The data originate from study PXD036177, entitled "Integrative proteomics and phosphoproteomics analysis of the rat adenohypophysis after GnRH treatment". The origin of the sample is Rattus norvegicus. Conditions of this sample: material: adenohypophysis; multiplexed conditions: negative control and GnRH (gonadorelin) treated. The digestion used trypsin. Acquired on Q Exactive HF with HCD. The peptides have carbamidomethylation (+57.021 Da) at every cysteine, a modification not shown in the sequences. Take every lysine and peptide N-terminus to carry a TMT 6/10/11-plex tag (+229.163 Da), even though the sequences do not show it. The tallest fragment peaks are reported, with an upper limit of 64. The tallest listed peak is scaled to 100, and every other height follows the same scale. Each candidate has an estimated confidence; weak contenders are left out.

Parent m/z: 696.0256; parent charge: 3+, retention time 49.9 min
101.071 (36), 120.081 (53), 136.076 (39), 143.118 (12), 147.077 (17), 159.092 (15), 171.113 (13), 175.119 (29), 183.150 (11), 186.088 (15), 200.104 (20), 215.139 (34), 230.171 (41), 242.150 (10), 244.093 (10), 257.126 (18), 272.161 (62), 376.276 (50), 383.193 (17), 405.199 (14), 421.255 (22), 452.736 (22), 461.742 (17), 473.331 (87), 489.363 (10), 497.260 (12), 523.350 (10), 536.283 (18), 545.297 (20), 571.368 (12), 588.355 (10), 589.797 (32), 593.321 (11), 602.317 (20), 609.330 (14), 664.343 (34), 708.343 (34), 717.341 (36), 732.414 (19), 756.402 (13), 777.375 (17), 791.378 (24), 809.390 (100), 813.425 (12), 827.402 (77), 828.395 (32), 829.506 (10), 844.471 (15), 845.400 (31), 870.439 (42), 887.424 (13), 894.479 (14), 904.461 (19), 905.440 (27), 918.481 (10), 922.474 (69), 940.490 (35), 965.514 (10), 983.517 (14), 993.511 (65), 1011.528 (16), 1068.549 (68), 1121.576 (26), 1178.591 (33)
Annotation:
mz,ion
101.07,imm. Q
120.08,imm. F
136.08,imm. Y
175.12,y1
230.17,cleaved tag
242.15,internal-LGA
272.16,internal-ITG
405.20,y6-H2O^2+
421.26,y3
461.74,y7-H2O^2+
497.26,y8-H2O^2+
536.28,y4
664.34,y5
809.39,y6-H2O
827.40,y6
922.47,y7-H2O
940.49,y7
993.51,y8-H2O
1011.53,y8
1068.55,y9
Best candidate: CITGDQLGALYQDFVR with an M+1 precursor (prob. 35%) / CITGDQ[Deamidated]LGALYQDFVR (prob. 25%) / none of these (prob. 40%)
Deamidation and a 13C precursor both add about 1 Da.
Neutral mass: 2085.055 Da (M+1 peak)